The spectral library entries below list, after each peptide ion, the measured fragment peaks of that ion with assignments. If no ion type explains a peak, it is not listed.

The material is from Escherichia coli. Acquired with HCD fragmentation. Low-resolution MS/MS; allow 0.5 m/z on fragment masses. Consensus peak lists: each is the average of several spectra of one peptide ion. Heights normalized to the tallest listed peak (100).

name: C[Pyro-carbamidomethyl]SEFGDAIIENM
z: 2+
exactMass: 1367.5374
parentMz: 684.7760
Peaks
247.12 / 37 = y2-NH3; 264.14 / 74 = y2; 360.08 / 64 = b3; 506.31 / 16 = y4; 507.22 / 49 = b4; 661.27 / 33 = b6-H2O; 679.26 / 96 = b6; 750.24 / 100 = b7; 863.41 / 33 = b8
$$$$
Conf.: 0.99